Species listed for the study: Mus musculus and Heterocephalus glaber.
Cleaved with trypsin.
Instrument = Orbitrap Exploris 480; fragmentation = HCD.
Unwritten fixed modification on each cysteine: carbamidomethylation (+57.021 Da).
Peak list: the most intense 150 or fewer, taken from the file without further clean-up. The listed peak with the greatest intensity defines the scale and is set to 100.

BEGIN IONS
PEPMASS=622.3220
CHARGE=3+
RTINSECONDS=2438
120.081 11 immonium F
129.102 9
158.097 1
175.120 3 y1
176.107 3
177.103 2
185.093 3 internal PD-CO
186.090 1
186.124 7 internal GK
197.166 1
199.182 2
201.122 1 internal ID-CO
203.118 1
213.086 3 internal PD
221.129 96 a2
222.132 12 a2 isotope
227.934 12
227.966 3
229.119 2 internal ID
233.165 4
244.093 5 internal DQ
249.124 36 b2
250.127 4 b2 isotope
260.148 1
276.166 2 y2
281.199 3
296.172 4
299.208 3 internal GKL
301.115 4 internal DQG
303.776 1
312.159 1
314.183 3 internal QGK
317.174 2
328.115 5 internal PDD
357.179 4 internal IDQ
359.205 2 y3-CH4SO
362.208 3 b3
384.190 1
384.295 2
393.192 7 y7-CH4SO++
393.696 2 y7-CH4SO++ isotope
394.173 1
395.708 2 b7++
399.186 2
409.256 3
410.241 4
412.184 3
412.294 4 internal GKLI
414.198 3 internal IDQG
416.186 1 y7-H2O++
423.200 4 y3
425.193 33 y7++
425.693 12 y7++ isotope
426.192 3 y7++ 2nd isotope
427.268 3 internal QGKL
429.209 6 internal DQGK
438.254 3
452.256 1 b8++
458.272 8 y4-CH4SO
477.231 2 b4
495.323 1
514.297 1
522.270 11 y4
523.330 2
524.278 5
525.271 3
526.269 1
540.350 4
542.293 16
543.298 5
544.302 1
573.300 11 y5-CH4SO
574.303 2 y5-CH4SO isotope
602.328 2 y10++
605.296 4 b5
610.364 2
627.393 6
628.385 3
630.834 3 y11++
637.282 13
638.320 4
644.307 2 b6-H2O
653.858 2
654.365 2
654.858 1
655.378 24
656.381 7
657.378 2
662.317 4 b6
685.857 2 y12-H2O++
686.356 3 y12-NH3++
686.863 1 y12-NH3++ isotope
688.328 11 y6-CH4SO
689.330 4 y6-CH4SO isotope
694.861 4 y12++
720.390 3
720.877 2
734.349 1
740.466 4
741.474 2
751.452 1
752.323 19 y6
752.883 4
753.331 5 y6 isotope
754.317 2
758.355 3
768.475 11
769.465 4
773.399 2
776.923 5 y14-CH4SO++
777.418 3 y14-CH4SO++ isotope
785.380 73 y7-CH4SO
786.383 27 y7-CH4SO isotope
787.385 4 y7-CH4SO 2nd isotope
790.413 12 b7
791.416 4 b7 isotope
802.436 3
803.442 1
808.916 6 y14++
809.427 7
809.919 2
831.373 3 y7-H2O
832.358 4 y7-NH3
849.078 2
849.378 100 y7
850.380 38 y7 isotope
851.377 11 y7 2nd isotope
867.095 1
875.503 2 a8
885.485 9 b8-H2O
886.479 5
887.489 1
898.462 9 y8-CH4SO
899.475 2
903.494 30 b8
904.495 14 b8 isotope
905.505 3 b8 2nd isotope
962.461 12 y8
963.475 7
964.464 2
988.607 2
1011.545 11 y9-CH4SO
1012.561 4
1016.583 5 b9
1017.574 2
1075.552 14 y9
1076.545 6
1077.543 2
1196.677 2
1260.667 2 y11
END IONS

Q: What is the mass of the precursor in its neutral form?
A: Subtract 1.00728 from the m/z and multiply the result by 3: 1863.944 Da.

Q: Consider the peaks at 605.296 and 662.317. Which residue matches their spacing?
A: Gap 57.021: glycine (G), residue mass 57.021.

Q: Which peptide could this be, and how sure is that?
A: TFIDQGKLIPDDVM(ox)TR (99%)

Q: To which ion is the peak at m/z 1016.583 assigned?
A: What appears at m/z 1016.583 is b9, namely the first 9 residues (TFIDQGKLI), charge 1+.

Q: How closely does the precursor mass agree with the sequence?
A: Since the calculated m/z is 622.3206, the error works out to +2.2 ppm.

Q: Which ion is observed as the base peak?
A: You are looking at y7 at m/z 849.378, which corresponds to the last 7 residues (PDDVMTR), charge 1+.